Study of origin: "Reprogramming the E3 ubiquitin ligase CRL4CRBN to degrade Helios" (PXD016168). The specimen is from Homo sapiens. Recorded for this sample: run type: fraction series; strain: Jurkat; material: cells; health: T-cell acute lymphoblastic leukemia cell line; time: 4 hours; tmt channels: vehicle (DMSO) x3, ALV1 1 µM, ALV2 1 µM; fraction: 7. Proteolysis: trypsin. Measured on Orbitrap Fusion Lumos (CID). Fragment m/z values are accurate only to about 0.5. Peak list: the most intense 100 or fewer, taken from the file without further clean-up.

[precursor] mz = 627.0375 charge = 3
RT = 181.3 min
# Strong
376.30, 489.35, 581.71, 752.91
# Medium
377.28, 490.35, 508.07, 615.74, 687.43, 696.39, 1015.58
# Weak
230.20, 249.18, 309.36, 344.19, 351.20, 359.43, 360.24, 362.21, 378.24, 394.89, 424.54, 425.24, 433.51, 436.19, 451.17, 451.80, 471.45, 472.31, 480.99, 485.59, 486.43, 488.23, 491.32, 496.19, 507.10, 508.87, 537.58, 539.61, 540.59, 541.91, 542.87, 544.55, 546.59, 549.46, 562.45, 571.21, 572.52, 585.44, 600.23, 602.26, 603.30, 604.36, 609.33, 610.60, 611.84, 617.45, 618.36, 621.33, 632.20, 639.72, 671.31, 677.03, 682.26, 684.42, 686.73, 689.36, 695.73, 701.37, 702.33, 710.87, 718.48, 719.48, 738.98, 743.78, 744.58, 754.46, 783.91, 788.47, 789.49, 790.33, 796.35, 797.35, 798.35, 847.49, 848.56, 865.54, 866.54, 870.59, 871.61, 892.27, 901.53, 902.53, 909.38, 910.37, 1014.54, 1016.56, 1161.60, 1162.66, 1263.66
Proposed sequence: [TMT6plex]-NEESVLLFTQIK[TMT6plex] [very high]
Chemical formula: C80[13C]8H145N17[15N]2O25 | Theoretical neutral mass: 1878.0868 Da | Species: Homo sapiens | Order taken from the database: N1-V5
Assignments:
376.30	y1
489.35	y2
617.45	y3
718.48	y4
433.51	y5++
546.59	y7++
788.47	b5
901.53	b6
451.17	b6++
1014.54	b7
508.07	b7++
581.71	b8++
632.20	b9++
752.91	b11++
480.99	y6-H2O++
377.28	y1 iso1
490.35	y2 iso1
719.48	y4 iso1